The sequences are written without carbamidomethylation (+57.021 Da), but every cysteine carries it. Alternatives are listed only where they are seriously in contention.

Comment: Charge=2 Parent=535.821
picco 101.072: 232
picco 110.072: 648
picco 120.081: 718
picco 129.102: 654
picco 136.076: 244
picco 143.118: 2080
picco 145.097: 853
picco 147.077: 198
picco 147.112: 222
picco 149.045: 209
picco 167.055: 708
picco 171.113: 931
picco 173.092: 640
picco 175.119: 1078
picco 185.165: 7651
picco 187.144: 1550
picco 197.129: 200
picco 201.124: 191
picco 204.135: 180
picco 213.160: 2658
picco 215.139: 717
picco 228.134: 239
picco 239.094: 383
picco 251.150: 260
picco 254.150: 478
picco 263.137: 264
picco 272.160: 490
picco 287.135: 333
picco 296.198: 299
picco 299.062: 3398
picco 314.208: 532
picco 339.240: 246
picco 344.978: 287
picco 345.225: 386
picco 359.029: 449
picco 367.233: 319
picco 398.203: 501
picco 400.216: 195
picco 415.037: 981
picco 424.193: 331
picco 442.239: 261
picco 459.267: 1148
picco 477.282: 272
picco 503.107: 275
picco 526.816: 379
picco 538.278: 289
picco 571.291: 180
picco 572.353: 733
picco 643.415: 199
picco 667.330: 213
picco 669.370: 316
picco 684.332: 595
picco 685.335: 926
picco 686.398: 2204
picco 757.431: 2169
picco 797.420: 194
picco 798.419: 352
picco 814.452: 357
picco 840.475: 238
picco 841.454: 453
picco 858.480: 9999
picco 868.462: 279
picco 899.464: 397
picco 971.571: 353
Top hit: VITANLNGIR
How sure: 0.99
Modifications: none | Explained intensity: 70% | Backbone bonds with an ion: 8 of 9 | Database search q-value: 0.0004 | Protein match: Exodeoxyribonuclease III (C7S16_3417, A0AAW9D0X0) | Species: Burkholderia thailandensis | Measured neutral mass: 1069.627 Da
Annotation:
- int. GI-CO, 143.12
- int. TA-CO, 145.10
- int. GI, 171.11
- int. TA, 173.09
- y1, 175.12
- a2, 185.17
- int. IT-CO, 187.14
- int. IT-H2O, 197.13
- b2, 213.16
- int. IT, 215.14
- int. NL, 228.13
- int. TAN, 287.14
- b3-H2O, 296.20
- b3, 314.21
- y3, 345.23
- b4-H2O, 367.23
- y4-NH3, 442.24
- y4, 459.27
- y9-H2O++, 477.28
- precursor-H2O++, 526.82
- y5, 572.35
- y6-NH3, 669.37
- y6, 686.40
- y7, 757.43
- y8-H2O, 840.48
- y8-NH3, 841.45
- y8, 858.48
- y9, 971.57

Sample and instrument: The study covers Homo sapiens and Burkholderia thailandensis. Experimental condition: extract: total lysate (input); fraction: gel band 10. The sample was digested using trypsin. The data come from Q Exactive.